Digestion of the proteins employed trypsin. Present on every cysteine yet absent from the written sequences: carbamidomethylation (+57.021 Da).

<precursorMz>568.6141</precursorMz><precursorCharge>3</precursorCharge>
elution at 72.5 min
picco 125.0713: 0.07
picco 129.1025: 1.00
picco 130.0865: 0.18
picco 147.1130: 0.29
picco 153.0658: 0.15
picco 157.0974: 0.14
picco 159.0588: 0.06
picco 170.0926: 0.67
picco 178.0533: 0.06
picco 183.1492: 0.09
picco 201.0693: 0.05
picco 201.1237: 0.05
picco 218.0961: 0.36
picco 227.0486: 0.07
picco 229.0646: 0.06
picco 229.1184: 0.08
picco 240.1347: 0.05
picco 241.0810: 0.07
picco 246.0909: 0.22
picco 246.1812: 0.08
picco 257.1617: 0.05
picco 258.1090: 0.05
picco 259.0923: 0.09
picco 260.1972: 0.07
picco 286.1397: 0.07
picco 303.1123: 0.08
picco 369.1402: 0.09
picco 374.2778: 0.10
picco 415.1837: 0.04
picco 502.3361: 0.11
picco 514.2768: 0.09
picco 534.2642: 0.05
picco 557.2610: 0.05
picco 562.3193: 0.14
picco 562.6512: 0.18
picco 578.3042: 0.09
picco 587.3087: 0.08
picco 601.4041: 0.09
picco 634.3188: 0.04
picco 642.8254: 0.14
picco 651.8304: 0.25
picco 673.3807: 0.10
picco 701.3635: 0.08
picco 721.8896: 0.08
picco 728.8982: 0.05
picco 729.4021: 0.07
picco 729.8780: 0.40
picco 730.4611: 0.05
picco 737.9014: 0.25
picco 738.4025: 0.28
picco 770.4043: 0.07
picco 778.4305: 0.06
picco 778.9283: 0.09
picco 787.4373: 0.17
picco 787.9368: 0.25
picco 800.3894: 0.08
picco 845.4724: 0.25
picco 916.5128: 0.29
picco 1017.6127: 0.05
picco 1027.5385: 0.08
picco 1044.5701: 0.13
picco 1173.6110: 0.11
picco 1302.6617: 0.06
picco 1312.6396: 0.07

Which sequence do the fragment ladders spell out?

The precursor appears at m/z 568.6141 with charge 3+; its neutral mass is 1702.820 Da.

The y series is read from the C-terminus and starts from water plus a proton (19.018):
y1 147.1130: +128.0952 = K
y2 246.1812: +99.0682 = V
y3 374.2778: +128.0966 = K
y4 502.3361: +128.0583 = Q
y5 601.4041: +99.0680 = V
y7 845.4724: +244.0683 = a gap (could be D + E, or M(+15.99) + P, in either order)
y8 916.5128: +71.0404 = A
y9 1044.5701: +128.0573 = Q
y10 1173.6110: +129.0409 = E
y11 1302.6617: +129.0507 = E
From the last y ion to the intact peptide (MH+): 401.17 = unidentified residues

b series read N-terminus first; origin at a proton (1.007):
b2 246.0909: +245.0836 = a gap (could be M + N, in either order)
b3 303.1123: +57.0214 = G

b 303.1123 plus y 1302.6617 differs from the neutral mass plus two protons by 99.06 = V

Combined: [245.0836]GVEEQA[244.0683]VQKVK. These steps give only the mass of each gap.

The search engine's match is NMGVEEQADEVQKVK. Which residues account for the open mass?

245.0836 = NM (calculated 245.083)
244.0683 = DE (calculated 244.070)
Peptide mass: 1702.820 Da (calculated).

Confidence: 0.99
Labelled peaks:
  129.1025 y1-H2O
  130.0865 y1-NH3
  147.1130 y1
  157.0974 int. GV
  201.1237 int. VE-CO
  218.0961 a2
  229.0646 b2-NH3
  229.1184 int. VE
  241.0810 int. EE-H2O
  246.0909 b2
  246.1812 y2
  257.1617 int. QK
  258.1090 int. EQ
  259.0923 int. EE
  286.1397 int. GVE
  303.1123 b3
  374.2778 y3
  415.1837 int. GVEE
  502.3361 y4
  514.2768 y9-NH3(2+)
  578.3042 y10-H2O(2+)
  587.3087 y10(2+)
  601.4041 y5
  642.8254 y11-H2O(2+)
  651.8304 y11(2+)
  701.3635 y12(2+)
  729.8780 y13(2+)
  845.4724 y7
  916.5128 y8
  1027.5385 y9-NH3
  1044.5701 y9
  1173.6110 y10
  1302.6617 y11